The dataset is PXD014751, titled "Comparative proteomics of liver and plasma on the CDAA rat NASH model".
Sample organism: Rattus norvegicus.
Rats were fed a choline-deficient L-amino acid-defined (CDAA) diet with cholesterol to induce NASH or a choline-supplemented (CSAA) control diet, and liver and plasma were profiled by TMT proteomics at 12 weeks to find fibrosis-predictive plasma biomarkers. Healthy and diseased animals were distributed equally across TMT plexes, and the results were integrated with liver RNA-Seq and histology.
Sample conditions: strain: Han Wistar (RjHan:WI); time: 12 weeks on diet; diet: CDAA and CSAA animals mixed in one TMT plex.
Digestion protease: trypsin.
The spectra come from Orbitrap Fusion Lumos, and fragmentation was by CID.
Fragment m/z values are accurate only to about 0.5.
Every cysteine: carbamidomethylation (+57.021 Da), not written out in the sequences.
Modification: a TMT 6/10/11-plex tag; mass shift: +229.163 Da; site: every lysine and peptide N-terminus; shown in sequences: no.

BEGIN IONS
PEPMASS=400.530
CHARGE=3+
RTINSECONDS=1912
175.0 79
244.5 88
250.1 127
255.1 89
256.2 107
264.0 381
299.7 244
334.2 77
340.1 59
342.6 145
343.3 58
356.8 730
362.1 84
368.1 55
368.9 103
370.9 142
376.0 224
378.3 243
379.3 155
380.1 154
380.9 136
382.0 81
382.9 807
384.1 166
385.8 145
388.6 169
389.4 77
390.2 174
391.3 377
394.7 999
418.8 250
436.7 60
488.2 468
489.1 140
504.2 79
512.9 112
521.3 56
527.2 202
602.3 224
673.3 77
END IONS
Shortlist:
#1 CHANPSER | 0.99
Mods: only the fixed ones
Elemental formula: C45[13C]4H79N16[15N]O16S
Monoisotopic mass: 1198.5716 Da
Intensity explained: 53%
Cleavages seen: 6 of 7
Protein's organism: Rattus norvegicus
Cleavage: one end was not made by the enzyme
Order taken from the database: S6-E7
What each peak is:
* 175.0 = y_1+
* 391.3 = y_3+
* 488.2 = y_4+
* 244.5 = y_4++
* 602.3 = y_5+
* 673.3 = y_6+
* 390.2 = b_1+
* 527.2 = b_2+
* 264.0 = b_2++
* 299.7 = b_3++
* 356.8 = b_4++
* 504.2 = b_7-H2O++
* 362.1 = a_1+
* 394.7 = precursor-H2O+++
* 489.1 = y_4+ M+1